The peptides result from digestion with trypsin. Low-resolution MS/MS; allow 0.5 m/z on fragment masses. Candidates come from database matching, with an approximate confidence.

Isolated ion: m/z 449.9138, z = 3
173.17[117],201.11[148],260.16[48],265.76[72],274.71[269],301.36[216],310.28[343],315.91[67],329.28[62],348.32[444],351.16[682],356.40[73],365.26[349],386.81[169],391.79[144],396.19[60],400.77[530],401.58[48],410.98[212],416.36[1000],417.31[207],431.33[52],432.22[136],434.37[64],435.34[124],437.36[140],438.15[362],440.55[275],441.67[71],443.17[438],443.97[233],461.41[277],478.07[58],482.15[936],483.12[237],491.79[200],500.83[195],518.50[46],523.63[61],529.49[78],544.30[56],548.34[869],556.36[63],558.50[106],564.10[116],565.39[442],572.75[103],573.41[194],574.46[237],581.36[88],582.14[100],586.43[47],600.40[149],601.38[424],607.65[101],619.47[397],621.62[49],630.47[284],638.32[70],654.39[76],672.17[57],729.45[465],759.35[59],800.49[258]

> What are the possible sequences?
SIKWDVASISNK
Probability: 99%

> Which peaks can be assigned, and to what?
348.32 y(3) | 461.41 y(4) | 548.34 y(5) | 619.47 y(6) | 310.28 y(6)^2 | 574.46 y(10)^2 | 201.11 b(2) | 329.28 b(3) | 630.47 b(5) | 315.91 b(5)^2 | 729.45 b(6) | 365.26 b(6)^2 | 800.49 b(7) | 400.77 b(7)^2 | 500.83 b(9)^2 | 601.38 b(11)^2 | 356.40 b(6)-18^2 | 391.79 b(7)-18^2 | 435.34 b(8)-18^2 | 173.17 a(2) | 301.36 a(3)

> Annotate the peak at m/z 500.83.
The ion b(9)^2 gives the peak at m/z 500.83; it corresponds to the first 9 residues (SIKWDVASI), charge 2+.

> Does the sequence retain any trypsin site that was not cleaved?
Yes, 1: after K3.